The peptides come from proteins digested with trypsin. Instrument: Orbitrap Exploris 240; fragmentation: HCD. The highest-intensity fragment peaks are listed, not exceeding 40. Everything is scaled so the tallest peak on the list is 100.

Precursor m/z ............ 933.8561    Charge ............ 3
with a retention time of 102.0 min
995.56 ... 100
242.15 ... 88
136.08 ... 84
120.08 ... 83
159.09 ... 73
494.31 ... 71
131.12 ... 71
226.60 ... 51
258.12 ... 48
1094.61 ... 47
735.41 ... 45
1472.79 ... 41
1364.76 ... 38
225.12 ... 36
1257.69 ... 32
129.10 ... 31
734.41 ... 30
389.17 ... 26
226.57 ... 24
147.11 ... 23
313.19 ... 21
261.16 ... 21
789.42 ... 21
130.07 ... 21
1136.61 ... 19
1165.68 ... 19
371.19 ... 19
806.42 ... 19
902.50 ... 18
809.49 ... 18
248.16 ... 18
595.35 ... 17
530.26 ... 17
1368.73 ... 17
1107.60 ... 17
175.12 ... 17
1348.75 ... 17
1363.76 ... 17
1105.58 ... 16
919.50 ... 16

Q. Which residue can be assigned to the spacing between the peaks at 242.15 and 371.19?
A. Gap of 129.04 observed, consistent with residue mass 129.04 for glutamate (E).

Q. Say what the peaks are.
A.
- 147.11: y1
- 494.31: y4
- 595.35: y5
- 809.49: y7
- 995.56: y9
- 1094.61: y10
- 1257.69: y11
- 1472.79: y13
- 242.15: b2
- 371.19: b3
- 789.42: b7
- 902.50: b8
- 129.10: y1-H2O
- 1368.73: y12-NH3
- 225.12: b2-NH3
- 261.16: int FL
- 313.19: int LAQ
- 120.08: immonium F
- 136.08: immonium Y

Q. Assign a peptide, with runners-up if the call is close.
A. LQESAFLILAQLSQYVGETLTPHIK [near certain]

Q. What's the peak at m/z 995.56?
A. m/z 995.56 is due to y9, that is, the last 9 residues (GETLTPHIK), charge 1+.

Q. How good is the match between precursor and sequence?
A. Expected m/z 933.8479; deviation +8.8 ppm.

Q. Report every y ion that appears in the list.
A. y1, y4, y5, y7, y9, y10, y11 and y13.

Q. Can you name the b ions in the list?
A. b2, b3, b7 and b8.